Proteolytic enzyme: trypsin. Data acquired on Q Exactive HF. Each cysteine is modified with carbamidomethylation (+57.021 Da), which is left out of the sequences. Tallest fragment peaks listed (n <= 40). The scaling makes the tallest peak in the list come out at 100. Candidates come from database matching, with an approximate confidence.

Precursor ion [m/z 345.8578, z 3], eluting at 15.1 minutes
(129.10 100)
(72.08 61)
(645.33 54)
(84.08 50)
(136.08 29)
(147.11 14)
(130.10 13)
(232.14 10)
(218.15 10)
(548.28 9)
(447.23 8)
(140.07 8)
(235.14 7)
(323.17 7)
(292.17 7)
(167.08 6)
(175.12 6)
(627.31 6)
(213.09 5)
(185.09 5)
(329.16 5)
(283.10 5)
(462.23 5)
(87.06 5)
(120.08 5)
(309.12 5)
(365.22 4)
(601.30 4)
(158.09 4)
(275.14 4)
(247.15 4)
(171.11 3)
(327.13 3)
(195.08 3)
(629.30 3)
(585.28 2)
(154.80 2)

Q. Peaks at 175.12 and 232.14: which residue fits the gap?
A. They sit 57.02 apart, and that matches glycine (G) (residue mass 57.02).

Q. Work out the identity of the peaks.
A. {"72.08": "immonium V", "645.33": "y6", "136.08": "immonium Y", "232.14": "y2", "548.28": "y5", "447.23": "y4", "235.14": "a2", "323.17": "y6^2+", "292.17": "int. YK", "175.12": "y1", "627.31": "y6-18", "329.16": "y3-17", "87.06": "immonium N", "158.09": "y1-17"}

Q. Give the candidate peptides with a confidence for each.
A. VYKPTTNGR (near certain, 99%)

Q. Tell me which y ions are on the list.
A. y1, y2, y4, y5 and y6.

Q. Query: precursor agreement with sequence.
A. theoretical_mz=345.8576; error=+0.7 ppm.

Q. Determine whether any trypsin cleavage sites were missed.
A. The peptide contains none.